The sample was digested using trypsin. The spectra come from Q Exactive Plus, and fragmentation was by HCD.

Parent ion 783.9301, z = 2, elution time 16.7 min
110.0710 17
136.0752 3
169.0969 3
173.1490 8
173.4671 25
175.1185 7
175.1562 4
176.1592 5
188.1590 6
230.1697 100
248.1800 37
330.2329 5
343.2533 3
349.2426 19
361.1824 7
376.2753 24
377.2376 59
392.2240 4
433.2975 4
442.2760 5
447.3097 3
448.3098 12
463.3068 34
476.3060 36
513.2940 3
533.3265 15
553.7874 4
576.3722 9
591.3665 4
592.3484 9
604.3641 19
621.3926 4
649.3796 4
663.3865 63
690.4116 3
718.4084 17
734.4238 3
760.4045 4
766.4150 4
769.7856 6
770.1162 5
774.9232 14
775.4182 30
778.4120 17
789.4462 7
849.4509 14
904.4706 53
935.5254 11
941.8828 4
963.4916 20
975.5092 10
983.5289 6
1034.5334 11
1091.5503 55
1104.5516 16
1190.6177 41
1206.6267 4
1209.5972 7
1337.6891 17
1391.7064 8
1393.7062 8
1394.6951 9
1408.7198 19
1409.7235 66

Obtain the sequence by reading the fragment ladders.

Neutral precursor mass: 1565.846 Da, from m/z 783.9301 at charge 2+.

Here is the y series, read from the C-terminus and starting from water plus a proton (19.018):
y1 376.2753: +357.2575 = K(+229.16)
y2 463.3068: +87.0315 = S
y3 592.3484: +129.0416 = E
y4 663.3865: +71.0381 = A
y5 778.4120: +115.0255 = D
y6 849.4509: +71.0389 = A
y7 963.4916: +114.0407 = N
y8 1034.5334: +71.0418 = A
y9 1091.5503: +57.0169 = G
y10 1190.6177: +99.0674 = V
From the last y ion to the whole peptide (MH+): 376.24 = F with the terminal +229.16

With a proton (1.007) as the starting point, the b ladder from the N-terminus reads:
b1 377.2376: +376.2303 = F with the terminal +229.16
b2 476.3060: +99.0684 = V
b3 533.3265: +57.0205 = G
b4 604.3641: +71.0376 = A
b5 718.4084: +114.0443 = N
b6 789.4462: +71.0378 = A
b7 904.4706: +115.0244 = D
b8 975.5092: +71.0386 = A
b9 1104.5516: +129.0424 = E
Remainder from the last b ion to MH+ minus water: 444.29 = a gap consistent with K(+229.16) + S

The matching peptide is [+229.1629]-FVGANADAESK[+229.1629]; 1565.846 Da is its calculated mass.

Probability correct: 99%
Annotated peaks: [(230.1697, "cleaved tag"), (349.2426, "a1"), (376.2753, "y1"), (377.2376, "b1"), (448.3098, "a2"), (463.3068, "y2"), (476.3060, "b2"), (533.3265, "b3"), (576.3722, "a4"), (592.3484, "y3"), (604.3641, "b4"), (663.3865, "y4"), (690.4116, "a5"), (718.4084, "b5"), (760.4045, "y5-H2O"), (774.9232, "precursor-H2O++"), (775.4182, "precursor-NH3++"), (778.4120, "y5"), (789.4462, "b6"), (849.4509, "y6"), (904.4706, "b7"), (963.4916, "y7"), (975.5092, "b8"), (1034.5334, "y8"), (1091.5503, "y9"), (1104.5516, "b9"), (1190.6177, "y10")]